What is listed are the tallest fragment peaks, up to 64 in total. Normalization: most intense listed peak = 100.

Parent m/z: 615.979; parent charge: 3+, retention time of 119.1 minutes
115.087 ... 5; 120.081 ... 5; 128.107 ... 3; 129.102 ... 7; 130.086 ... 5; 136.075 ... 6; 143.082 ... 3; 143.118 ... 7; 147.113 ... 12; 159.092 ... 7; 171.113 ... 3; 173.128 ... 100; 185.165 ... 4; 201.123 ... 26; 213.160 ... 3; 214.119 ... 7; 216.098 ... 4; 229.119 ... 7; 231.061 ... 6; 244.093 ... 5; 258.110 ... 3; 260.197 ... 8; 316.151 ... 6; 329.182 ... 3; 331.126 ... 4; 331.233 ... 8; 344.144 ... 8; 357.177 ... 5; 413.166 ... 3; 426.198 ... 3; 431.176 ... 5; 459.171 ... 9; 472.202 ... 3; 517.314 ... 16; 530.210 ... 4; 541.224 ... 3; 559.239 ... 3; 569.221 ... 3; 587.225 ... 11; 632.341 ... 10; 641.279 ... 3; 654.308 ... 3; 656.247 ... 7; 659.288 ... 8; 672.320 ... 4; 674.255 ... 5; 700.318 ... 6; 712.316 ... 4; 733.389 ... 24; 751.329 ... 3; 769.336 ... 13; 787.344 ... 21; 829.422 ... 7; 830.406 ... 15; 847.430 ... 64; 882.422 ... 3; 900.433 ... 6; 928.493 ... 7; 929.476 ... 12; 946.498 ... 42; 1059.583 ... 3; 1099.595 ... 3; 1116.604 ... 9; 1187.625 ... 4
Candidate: SIDDLDAGIVNTDWALK (confident, 99%)
Calculated mass: 1844.9156 Da
Order not fixed by the main ion series: S1-I2, L5-D6
Ions assigned: 129.102 y1-18, 130.086 y1-17, 143.118 internal GI-28, 147.113 y1, 159.092 imm. W, 171.113 internal GI, 173.128 a2, 185.165 internal IV-28, 201.123 b2, 213.160 internal IV, 214.119 internal VN, 216.098 internal NT, 229.119 internal ID, 231.061 internal DD, 244.093 internal DAG, 260.197 y2, 316.151 b3, 331.126 internal NTD, 331.233 y3, 344.144 internal IDD, 357.177 internal LDAG, 413.166 b4-18, 431.176 b4, 459.171 internal DDLD, 517.314 y4, 632.341 y5, 641.279 b6-18, 659.288 b6, 712.316 b7-18, 733.389 y6, 769.336 b8-18, 787.344 b8, 829.422 y7-18, 830.406 y7-17, 847.430 y7, 882.422 b9-18, 900.433 b9, 928.493 y8-18, 929.476 y8-17, 946.498 y8, 1059.583 y9, 1116.604 y10

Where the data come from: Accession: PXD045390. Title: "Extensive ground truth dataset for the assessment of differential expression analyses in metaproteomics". Peptides were generated by digestion with trypsin. Recorded with HCD fragmentation (instrument: Orbitrap Exploris 480).